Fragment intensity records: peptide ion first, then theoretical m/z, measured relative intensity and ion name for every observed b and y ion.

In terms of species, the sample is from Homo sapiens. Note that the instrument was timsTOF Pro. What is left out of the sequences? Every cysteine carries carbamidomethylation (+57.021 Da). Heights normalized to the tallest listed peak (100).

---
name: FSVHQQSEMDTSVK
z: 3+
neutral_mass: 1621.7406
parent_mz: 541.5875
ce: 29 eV
peak_mz: [738.82,943.43,340.67,645.29,680.33,738.34,434.26,549.29,645.77,599.29,727.35,809.37,896.40,814.38,1152.52]
i: [100,95,94,90,90,84,75,67,65,52,47,42,40,36,33]
label: ["b13^2","b8","y6^2","y11^2","y6","y13^2","y4","y5","b11^2","b5","b6","y7","y8","b7","y10"]

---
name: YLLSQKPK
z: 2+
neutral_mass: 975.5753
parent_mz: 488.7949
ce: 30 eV
peak_mz: [587.35,813.52,700.44,244.17,390.24,372.26,500.32,277.15]
i: [100,61,59,36,31,27,22,20]
label: ["y5","y7","y6","y2","b3","y3","y4","b2"]

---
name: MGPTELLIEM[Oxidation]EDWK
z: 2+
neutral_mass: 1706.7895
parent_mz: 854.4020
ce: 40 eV
peak_mz: [966.42,1260.59,1079.51,516.21,577.26,629.30,286.12,742.38,724.30,855.46,333.19,1321.63,387.17,853.34,984.51,1375.61,1192.59]
i: [100,60,47,44,42,42,32,30,29,28,28,25,25,25,24,15,4]
label: ["y7","b11","y8","b5","y4","b6","b3","b7","y5","b8","y2","y10","b4","y6","b9","b12","y9"]

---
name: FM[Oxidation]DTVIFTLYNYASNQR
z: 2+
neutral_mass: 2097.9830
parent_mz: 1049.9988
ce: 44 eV
peak_mz: [511.19,870.41,1015.46,410.14,610.25,1229.59,1376.66,504.25,738.35,852.40,1489.74]
i: [100,88,78,76,54,46,46,38,31,17,16]
label: ["b4","b7","y8","b3","b5","y10","y11","y4","y6","y7","y12"]

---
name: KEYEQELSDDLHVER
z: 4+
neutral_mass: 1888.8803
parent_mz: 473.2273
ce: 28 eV
peak_mz: [403.23,550.25,384.70,421.21,540.29,542.28,304.16,485.73,807.35,768.40,404.18,970.46,653.37,1083.54,504.24,678.31,858.39]
i: [100,67,65,65,62,54,49,42,36,35,31,28,28,28,24,23,18]
label: ["y3","b4","y6^2","b3","y4","y9^2","y2","y8^2","b6","y6","b6^2","y8","y5","y9","b8^2","b5","b14^2"]

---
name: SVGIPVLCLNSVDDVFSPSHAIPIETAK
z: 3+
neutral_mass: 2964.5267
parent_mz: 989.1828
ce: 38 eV
peak_mz: [1256.64,658.38,357.21,582.32,666.42,1014.01,1305.17,913.47,1053.58,1163.64,1098.04,699.37]
i: [100,89,67,65,62,56,54,48,42,37,35,23]
label: ["y23^2","y6","b4","y11^2","b7","y19^2","y24^2","y17^2","b10","y11","b21^2","y13^2"]

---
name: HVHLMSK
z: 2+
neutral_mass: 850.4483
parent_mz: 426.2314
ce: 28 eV
peak_mz: [615.33,374.19,234.14,487.28,237.13,618.32,365.19,705.35]
i: [100,48,42,42,38,34,27,23]
label: ["y5","b3","y2","b4","b2","b5","y3","b6"]

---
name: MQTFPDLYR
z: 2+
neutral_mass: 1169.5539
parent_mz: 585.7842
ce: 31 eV
peak_mz: [911.46,451.27,1039.52,663.35,361.15,810.41,566.29]
i: [100,59,41,33,29,23,19]
label: ["y7","y3","y8","y5","b3","y6","y4"]